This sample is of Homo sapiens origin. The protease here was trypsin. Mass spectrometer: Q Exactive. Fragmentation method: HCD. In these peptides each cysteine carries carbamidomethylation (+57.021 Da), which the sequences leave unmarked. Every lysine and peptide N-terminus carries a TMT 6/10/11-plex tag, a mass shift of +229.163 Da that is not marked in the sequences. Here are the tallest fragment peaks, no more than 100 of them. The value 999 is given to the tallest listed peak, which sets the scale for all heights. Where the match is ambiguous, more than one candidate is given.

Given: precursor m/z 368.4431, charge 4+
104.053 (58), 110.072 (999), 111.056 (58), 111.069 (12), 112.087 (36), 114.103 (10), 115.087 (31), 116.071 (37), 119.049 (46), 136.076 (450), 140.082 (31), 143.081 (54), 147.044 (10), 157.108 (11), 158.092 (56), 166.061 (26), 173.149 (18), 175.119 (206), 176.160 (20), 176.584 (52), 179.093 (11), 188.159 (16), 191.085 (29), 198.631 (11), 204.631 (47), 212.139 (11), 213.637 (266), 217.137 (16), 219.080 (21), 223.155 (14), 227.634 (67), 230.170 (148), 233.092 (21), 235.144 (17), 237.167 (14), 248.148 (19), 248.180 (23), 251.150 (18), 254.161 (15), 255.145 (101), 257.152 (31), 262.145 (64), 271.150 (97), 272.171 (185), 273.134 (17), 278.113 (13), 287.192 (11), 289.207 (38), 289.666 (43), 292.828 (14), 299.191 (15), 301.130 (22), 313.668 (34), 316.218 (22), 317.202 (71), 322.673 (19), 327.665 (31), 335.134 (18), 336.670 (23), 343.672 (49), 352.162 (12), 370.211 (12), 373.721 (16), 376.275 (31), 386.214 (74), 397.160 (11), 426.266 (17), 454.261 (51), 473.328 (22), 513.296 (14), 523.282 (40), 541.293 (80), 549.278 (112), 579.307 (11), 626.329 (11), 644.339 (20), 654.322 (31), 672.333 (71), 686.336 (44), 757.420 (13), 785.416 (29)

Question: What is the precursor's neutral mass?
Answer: Using (m/z − 1.00728) × 4, the mass is 1469.743 Da.

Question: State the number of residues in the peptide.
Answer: Peptide length = 10 residues.

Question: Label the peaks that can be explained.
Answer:
175.119: y1 +R
272.171: y2 +P
386.214: y3 +N
549.278: y4 +Y
686.336: y5 +H
343.672: y5^2
317.202: b1 +S
454.261: b2 +H
227.634: b2^2
541.293: b3 +S
271.150: b3^2
672.333: b4 +M
336.670: b4^2
785.416: b5 +I
157.108: y1-18
158.092: y1-17
254.161: y2-18
255.145: y2-17
523.282: b3-18
262.145: b3-18^2
654.322: b4-18
327.665: b4-18^2
289.207: a1
426.266: a2
513.296: a3
644.339: a4
757.420: a5
191.085: internal-SM-28
219.080: internal-SM
223.155: internal-IH-28
251.150: internal-IH
273.134: internal-HY-28
278.113: internal-YN
301.130: internal-HY
104.053: imm. M
110.072: imm. H
112.087: imm. R-17
136.076: imm. Y
230.170: cleaved tag

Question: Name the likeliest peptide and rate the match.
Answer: SHSMIHYNPR
Probability: 99%
Competing matches: nothing close

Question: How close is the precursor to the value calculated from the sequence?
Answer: By calculation the m/z is 368.4423, which means an error of +2.2 ppm.

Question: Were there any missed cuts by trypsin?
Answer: Missed cleavages: none.

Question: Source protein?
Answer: Olfactomedin-like protein 1 (OLFML1, Q6UWY5), residues 367 to 376.